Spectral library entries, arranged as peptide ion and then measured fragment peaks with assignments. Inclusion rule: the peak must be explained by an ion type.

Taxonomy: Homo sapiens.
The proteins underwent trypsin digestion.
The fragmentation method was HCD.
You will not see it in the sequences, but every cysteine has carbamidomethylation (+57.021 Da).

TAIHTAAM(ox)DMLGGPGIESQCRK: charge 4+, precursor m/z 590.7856
<peaks>
Ion at 594.793, int. 100 <y11(2+)>
Ion at 651.336, int. 58 <y12(2+)>
Ion at 928.420, int. 43 <b9>
Ion at 537.772, int. 42 <y9(2+)>
Ion at 464.714, int. 39 <b9(2+)>
Ion at 807.378, int. 32 <y6>
Ion at 566.283, int. 27 <y10(2+)>
Ion at 678.337, int. 21 <y5>
Ion at 666.359, int. 18 <b7>
Ion at 104.053, int. 14 <imm M>
Ion at 145.097, int. 12 <a2>
Ion at 1059.459, int. 11 <b10>
Ion at 110.072, int. 11 <imm H>
Ion at 774.371, int. 11 <y14(2+)>
Ion at 173.092, int. 10 <b2>
Ion at 269.124, int. 10 <int GGPG>
Ion at 977.485, int. 10 <y8>
Ion at 716.857, int. 9 <y13(2+)>
Ion at 129.102, int. 9 <y1-18>
Ion at 147.113, int. 8 <y1>
Ion at 155.081, int. 7 <b2-18>
Ion at 813.392, int. 6 <b8>
Ion at 423.235, int. 6 <b4>
Ion at 407.199, int. 6 <b8(2+)>
Ion at 219.080, int. 6 <int AM(ox)>
Ion at 263.069, int. 5 <int M(ox)D>
Ion at 920.469, int. 5 <y7>
Ion at 524.283, int. 5 <b5>
Ion at 577.312, int. 5 <b6-18>
Ion at 101.071, int. 5 <imm Q>
Ion at 489.245, int. 5 <y8(2+)>
Ion at 130.086, int. 5 <y1-17>
Ion at 648.345, int. 5 <b7-18>
Ion at 463.247, int. 5 <y3>
Ion at 102.055, int. 5 <imm E>
Ion at 864.425, int. 5 <b9-64>
Ion at 334.106, int. 5 <int AM(ox)D>
Ion at 398.195, int. 4 <b8-18(2+)>
Ion at 585.788, int. 4 <y11-18(2+)>
Ion at 1188.582, int. 4 <y11>
Ion at 1074.537, int. 4 <y9>
Ion at 212.103, int. 4 <int GGP>
Ion at 247.074, int. 4 <int DM>
</peaks>
Estimated confidence: 0.99

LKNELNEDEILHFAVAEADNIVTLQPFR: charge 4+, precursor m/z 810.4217
<peaks>
Ion at 860.496, int. 100 <y7>
Ion at 761.427, int. 94 <y6>
Ion at 1133.539, int. 57 <b20(2+)>
Ion at 419.238, int. 48 <y3>
Ion at 1076.529, int. 35 <b19(2+)>
Ion at 660.380, int. 31 <y5>
Ion at 547.297, int. 31 <y4>
Ion at 883.457, int. 27 <b15(2+)>
Ion at 983.496, int. 26 <b17(2+)>
Ion at 918.976, int. 19 <b16(2+)>
Ion at 833.923, int. 14 <b14(2+)>
Ion at 1019.016, int. 13 <b18(2+)>
Ion at 1190.095, int. 12 <b21(2+)>
Ion at 1125.039, int. 10 <b20-17(2+)>
Ion at 794.063, int. 9 <b21(3+) M+1>
Ion at 175.118, int. 7 <y1>
Ion at 402.211, int. 7 <y3-17>
Ion at 529.287, int. 6 <y4-18>
Ion at 301.113, int. 6 <int ADN>
Ion at 230.076, int. 6 <int DN>
Ion at 793.733, int. 6 <b21(3+)>
Ion at 530.271, int. 5 <y4-17>
Ion at 973.579, int. 5 <y8>
Ion at 430.751, int. 4 <y7(2+)>
Ion at 201.086, int. 4 <int AE>
Ion at 1124.541, int. 4 <b20-18(2+)>
Ion at 798.404, int. 4 <b13(2+)>
Ion at 201.122, int. 4 <int VT>
Ion at 242.185, int. 4 <b2>
Ion at 1281.643, int. 4 <b23-17(2+)>
Ion at 598.355, int. 3 <b5>
Ion at 956.459, int. 3 <b8>
Ion at 1010.500, int. 3 <b18-17(2+)>
Ion at 1085.516, int. 3 <b9>
Ion at 724.874, int. 3 <b12(2+)>
Ion at 387.150, int. 3 <int AEAD>
Ion at 1198.598, int. 3 <b10>
Ion at 1239.620, int. 2 <b22(2+)>
Ion at 842.489, int. 2 <y7-18>
Ion at 187.071, int. 2 <int AD>
</peaks>
Estimated confidence: 0.99

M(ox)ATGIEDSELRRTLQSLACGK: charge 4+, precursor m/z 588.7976
<peaks>
Ion at 712.037, int. 100 <y19(3+)>
Ion at 678.354, int. 80 <y18(3+)>
Ion at 573.300, int. 74 <prec-64(4+) M+2>
Ion at 573.048, int. 68 <prec-64(4+) M+1>
Ion at 572.798, int. 52 <prec-64(4+)>
Ion at 191.085, int. 41 <a2>
Ion at 621.652, int. 40 <y16(3+)>
Ion at 540.294, int. 39 <y14(3+)>
Ion at 219.080, int. 37 <b2>
Ion at 735.717, int. 36 <y20(3+)>
Ion at 129.103, int. 34 <y1-18>
Ion at 147.113, int. 30 <y1>
Ion at 173.129, int. 25 <int SL-28>
Ion at 155.082, int. 24 <b2-64>
Ion at 584.796, int. 22 <prec-17(4+) M+1>
Ion at 130.087, int. 18 <y1-17>
Ion at 578.638, int. 16 <y15(3+)>
Ion at 585.043, int. 14 <prec-17(4+) M+2>
Ion at 584.540, int. 14 <prec-17(4+)>
Ion at 101.071, int. 11 <imm Q>
Ion at 468.272, int. 10 <y12(3+)>
Ion at 204.135, int. 10 <y2>
Ion at 104.053, int. 9 <imm M>
Ion at 102.055, int. 9 <imm E>
Ion at 858.932, int. 9 <y15-17(2+)>
Ion at 201.124, int. 9 <int SL>
</peaks>
Estimated confidence: 0.99

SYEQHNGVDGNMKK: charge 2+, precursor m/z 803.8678
<peaks>
Ion at 129.102, int. 100 <y1-18>
Ion at 795.359, int. 88 <prec-17(2+)>
Ion at 962.482, int. 73 <y9>
Ion at 577.314, int. 67 <y5>
Ion at 1030.418, int. 49 <b9>
Ion at 550.266, int. 33 <y10(2+)>
Ion at 731.313, int. 32 <a6>
Ion at 223.108, int. 31 <a2>
Ion at 251.102, int. 31 <b2>
Ion at 1099.536, int. 29 <y10>
Ion at 759.303, int. 27 <b6>
Ion at 848.431, int. 24 <y8>
Ion at 1201.477, int. 22 <b11>
Ion at 605.795, int. 19 <y11-17(2+)>
Ion at 1315.480, int. 19 <b12-17>
Ion at 645.263, int. 18 <b5>
Ion at 275.207, int. 18 <y2>
Ion at 669.814, int. 17 <y12-18(2+)>
Ion at 794.863, int. 17 <prec-18(2+)>
Ion at 692.353, int. 16 <y6>
Ion at 147.114, int. 10 <y1>
Ion at 110.072, int. 7 <imm H>
</peaks>
Estimated confidence: 0.99

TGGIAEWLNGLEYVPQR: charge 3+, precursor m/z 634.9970
<peaks>
Ion at 400.231, int. 100 <y3>
Ion at 791.401, int. 64 <y6>
Ion at 662.363, int. 57 <y5>
Ion at 499.299, int. 24 <y4>
Ion at 136.076, int. 11 <imm Y>
Ion at 216.098, int. 10 <b3>
Ion at 200.620, int. 9 <y3(2+)>
Ion at 1075.564, int. 8 <y9>
Ion at 383.206, int. 8 <y3-17>
Ion at 773.396, int. 7 <y6-18>
Ion at 159.077, int. 6 <b2>
Ion at 159.092, int. 4 <imm W>
</peaks>
Estimated confidence: 0.99